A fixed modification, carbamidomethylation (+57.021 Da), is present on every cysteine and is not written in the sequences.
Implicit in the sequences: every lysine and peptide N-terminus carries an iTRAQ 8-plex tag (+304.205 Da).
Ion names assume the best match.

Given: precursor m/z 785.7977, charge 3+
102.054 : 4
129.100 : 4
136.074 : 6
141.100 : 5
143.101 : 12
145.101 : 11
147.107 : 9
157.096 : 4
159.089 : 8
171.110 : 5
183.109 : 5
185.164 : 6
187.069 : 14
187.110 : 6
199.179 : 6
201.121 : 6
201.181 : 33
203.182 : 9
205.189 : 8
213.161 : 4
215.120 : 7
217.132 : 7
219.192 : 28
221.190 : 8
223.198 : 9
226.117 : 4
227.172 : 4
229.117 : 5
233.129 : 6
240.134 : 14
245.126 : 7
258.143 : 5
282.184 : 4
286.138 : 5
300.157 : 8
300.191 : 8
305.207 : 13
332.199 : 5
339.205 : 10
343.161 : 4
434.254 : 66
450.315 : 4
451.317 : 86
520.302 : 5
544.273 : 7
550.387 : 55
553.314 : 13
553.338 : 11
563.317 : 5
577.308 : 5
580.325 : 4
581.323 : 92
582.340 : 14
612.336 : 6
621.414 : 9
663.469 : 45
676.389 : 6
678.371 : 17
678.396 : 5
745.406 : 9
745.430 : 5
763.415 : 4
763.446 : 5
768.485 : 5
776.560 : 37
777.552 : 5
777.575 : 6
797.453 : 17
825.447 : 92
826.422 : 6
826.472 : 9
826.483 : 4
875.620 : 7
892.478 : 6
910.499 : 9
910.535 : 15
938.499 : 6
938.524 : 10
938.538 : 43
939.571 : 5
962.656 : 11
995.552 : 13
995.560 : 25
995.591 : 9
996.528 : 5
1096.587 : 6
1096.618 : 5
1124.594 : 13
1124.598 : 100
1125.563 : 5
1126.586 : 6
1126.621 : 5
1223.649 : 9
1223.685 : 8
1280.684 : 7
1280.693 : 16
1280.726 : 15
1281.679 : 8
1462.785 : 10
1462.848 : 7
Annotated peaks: 102.054 (imm(E)), 129.100 (VG-CO internal), 157.096 (VG internal), 185.164 (VI-CO internal), 187.069 (GE internal), 213.161 (VI internal), 217.132 (FP-CO internal), 229.117 (EV internal), 240.134 (GLS-H2O internal), 245.126 (FP internal), 258.143 (GLS internal), 286.138 (GEV internal), 300.157 (IGE internal), 300.191 (LSV internal), 343.161 (GEVG internal), 434.254 (b1), 451.317 (y1), 544.273 (PFIGE internal), 550.387 (y2), 563.317 (b2-H2O), 581.323 (b2), 663.469 (y3), 678.371 (b3), 776.560 (y4), 797.453 (a4), 825.447 (b4), 875.620 (y5), 910.535 (a5), 938.524 (b5), 962.656 (y6), 995.552 (b6), 1124.594 (b7), 1223.649 (b8), 1280.684 (b9), 1281.679 (b9 13C), 1462.785 (b11-H2O)
Sequences that fit:
#1 EFPFIGEVGLSVIIVK 99%
Matched intensity: 53% | Cleavages seen: 15 of 15 | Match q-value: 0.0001 | Order not fixed by the main ion series: none

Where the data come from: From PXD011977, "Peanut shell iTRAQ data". The specimen is from Arachis hypogaea. Recorded for this sample: run type: fraction series; material: shell; extract: high-pH reversed-phase peptide fraction; itraq channels: mixed treatment conditions. Enzyme: trypsin. Mass spectrometer: TripleTOF 5600.